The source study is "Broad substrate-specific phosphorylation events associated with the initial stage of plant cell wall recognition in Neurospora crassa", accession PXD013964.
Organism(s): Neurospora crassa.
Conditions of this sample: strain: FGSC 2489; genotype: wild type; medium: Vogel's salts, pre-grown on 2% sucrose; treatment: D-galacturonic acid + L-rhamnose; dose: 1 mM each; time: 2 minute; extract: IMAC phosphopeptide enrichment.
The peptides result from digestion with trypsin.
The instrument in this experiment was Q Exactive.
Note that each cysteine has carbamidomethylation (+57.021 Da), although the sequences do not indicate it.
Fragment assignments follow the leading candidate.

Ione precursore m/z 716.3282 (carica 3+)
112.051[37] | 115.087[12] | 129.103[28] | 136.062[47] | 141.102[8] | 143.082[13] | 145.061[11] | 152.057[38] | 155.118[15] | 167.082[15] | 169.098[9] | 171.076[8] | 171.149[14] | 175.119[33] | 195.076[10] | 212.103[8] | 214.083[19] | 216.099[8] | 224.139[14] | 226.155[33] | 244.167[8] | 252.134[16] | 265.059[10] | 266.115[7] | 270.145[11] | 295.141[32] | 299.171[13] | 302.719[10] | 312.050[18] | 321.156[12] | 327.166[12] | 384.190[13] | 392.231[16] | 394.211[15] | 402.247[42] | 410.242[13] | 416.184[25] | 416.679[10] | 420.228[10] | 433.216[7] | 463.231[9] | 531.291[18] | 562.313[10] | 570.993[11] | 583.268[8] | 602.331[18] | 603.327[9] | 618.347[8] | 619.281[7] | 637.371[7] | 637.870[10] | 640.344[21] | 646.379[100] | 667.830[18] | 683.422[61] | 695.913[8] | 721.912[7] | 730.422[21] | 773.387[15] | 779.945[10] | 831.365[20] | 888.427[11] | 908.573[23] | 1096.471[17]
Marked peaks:
mz,ion
175.119,y1 +R
683.422,y6
908.573,y8 +PK
646.379,y12(2+)
695.913,y13(2+) +V
143.082,b2 +AA
637.371,y12-H2O(2+)
637.870,y12-NH3(2+)
730.422,y14-H3PO4(2+)
212.103,b3-H3PO4
115.087,a2
252.134,internal PAT-H2O
270.145,internal PAT
384.190,internal PATN
410.242,internal PKPS
Sequences that fit:
- AAS(ph)T(ph)VS(ph)VPATNPKPSKPVR 98%
PTMs: phosphorylation on S3, phosphorylation on T4 and phosphorylation on S6 | Formula: C83H146N25O35P3 | Theoretical neutral mass: 2145.9626 Da | Error: +0.1 ppm | From protein: Oxysterol binding protein (NCU10715, V5ILF2) | Residues: 159-177 | Precursor neutral mass: 2145.963 Da